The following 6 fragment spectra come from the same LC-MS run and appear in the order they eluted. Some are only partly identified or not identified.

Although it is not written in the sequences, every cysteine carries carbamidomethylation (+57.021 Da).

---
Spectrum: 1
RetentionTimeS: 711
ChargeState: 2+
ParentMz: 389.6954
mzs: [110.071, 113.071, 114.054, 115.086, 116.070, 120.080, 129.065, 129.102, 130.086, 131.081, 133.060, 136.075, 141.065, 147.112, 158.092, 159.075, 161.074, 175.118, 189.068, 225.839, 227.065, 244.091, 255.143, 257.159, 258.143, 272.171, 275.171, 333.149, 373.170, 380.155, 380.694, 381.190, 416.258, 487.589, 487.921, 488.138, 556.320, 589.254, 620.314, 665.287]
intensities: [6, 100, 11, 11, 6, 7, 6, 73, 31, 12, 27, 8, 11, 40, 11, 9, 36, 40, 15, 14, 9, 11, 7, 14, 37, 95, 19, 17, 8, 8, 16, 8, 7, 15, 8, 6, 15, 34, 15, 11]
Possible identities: not identified

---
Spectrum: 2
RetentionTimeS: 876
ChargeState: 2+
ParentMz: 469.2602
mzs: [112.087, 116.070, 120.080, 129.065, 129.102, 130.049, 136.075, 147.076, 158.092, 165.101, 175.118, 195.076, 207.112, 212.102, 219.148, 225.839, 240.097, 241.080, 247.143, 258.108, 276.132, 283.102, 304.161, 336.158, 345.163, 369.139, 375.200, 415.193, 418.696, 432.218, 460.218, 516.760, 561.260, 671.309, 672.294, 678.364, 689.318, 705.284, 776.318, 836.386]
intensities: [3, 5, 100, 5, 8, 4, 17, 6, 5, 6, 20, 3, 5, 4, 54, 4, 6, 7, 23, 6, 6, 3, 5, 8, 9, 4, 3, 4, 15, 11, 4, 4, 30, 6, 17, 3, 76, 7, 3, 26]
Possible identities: unknown

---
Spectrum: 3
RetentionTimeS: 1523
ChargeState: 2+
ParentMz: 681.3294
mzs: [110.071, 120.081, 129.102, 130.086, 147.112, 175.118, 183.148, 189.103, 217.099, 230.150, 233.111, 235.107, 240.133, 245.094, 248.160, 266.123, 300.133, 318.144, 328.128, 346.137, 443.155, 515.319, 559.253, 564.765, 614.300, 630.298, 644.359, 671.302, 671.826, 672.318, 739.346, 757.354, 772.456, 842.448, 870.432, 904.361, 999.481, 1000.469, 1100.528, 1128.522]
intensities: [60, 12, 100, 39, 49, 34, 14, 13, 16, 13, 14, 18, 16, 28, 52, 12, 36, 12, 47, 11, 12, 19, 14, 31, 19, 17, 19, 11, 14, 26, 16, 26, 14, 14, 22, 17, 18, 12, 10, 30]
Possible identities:
#1 D(-h2o)FTDEKEGPITK (0.85)
Marked peaks:
  129.102 y1-H2O
  248.160 y2
  147.112 y1
  328.128 b3-H2O
  130.086 y1-NH3
  245.094 b2
  672.318 precursor-H2O^2
  515.319 y5
  644.359 y6
  999.481 y9-NH3
  904.361 b8
  217.099 a2
  772.456 y7
  230.150 y2-H2O
  443.155 b4-H2O
  318.144 a3
  120.081 imm. F
  346.137 b3
  1100.528 y10-NH3

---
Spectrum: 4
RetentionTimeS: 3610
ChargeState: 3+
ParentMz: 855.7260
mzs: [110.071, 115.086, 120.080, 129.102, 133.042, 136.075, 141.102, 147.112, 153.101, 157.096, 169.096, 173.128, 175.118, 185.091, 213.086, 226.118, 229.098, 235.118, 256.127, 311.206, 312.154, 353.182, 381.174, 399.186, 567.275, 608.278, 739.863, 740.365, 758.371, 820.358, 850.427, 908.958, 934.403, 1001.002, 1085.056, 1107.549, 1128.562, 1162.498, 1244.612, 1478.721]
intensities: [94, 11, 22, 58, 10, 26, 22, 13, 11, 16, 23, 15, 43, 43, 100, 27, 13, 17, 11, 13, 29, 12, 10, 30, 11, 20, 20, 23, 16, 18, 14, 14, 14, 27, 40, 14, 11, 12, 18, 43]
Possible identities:
#1 KFACQWLNAHFEVNPDCSVSR (0.90)
Marked peaks:
  110.071 imm. H
  175.118 y1
  120.080 imm. F
  608.278 y5
  820.358 y7
  934.403 y8
  1162.498 y10
  133.042 imm. C(cam)

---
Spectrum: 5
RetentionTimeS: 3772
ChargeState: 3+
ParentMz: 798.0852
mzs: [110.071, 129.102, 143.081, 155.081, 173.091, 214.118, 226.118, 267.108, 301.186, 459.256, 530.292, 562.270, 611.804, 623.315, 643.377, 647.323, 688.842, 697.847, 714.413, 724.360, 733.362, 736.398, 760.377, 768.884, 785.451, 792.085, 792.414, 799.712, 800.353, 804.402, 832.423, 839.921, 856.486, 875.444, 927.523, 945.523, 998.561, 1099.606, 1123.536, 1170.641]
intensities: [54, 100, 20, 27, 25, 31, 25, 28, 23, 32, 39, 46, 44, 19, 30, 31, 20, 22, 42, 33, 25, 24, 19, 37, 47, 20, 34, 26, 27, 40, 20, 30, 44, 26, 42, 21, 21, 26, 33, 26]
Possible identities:
#1 KVEHEISEGNVATAAAAALASAAT(-h2o)K (0.70)
#2 KVEHEISEGNVATAAAAALAS(-h2o)AATK (0.15)
The fragments leave the site open.
Marked peaks (top candidate):
  129.102 y1-H2O
  110.071 imm. H
  785.451 y9
  562.270 b10^2
  856.486 y10
  611.804 b11^2
  714.413 y8
  927.523 y11
  804.402 b16^2
  530.292 y6
  768.884 b15^2
  792.414 precursor-NH3^3
  724.360 b14-H2O^2
  1123.536 b10
  459.256 y5
  214.118 internal NV
  647.323 b12^2
  839.921 b17^2
  643.377 y7
  267.108 internal EH
  155.081 internal AT(-h2o)
  875.444 b18^2
  1099.606 y13
  1170.641 y14
  226.118 internal AAT(-h2o)
  173.091 internal AT
  733.362 b14^2
  736.398 b6
  301.186 y3
  697.847 b13^2
  998.561 y12
  792.085 precursor-H2O^3
  143.081 internal AA
  688.842 b13-H2O^2
  623.315 b5
  760.377 b15-NH3^2

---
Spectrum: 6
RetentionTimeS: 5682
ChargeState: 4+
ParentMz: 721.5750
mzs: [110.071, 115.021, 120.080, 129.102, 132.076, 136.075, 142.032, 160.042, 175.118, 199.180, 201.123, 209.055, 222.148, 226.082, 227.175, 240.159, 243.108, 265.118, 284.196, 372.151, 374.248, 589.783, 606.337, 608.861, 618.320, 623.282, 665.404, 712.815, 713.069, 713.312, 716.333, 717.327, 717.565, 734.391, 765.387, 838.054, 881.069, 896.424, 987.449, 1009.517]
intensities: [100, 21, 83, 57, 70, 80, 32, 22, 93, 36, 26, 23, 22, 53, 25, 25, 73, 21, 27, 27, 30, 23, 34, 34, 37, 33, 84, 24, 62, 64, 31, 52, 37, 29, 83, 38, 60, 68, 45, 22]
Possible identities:
#1 NQEYETLDHLECDLNLMFEN(deam)AKR (0.85)
Marked peaks:
  110.071 imm. H
  175.118 y1
  120.080 imm. F
  765.387 y6
  136.075 imm. Y
  243.108 b2
  896.424 y7
  881.069 y21^3
  226.082 b2-NH3
  717.327 precursor-NH3^4
  838.054 y20^3
  618.320 y5
  374.248 y3
  372.151 b3
  1009.517 y8

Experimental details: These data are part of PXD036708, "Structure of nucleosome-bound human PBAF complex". Source species: Homo sapiens. Experimental condition: strain: Expi293F; material: purified recombinant PBAF complex bound to acetylated nucleosome; treatment: DSS cross-linking with ADP-BeF3. Proteolysis was carried out with trypsin. How were the spectra acquired? On Q Exactive, using HCD.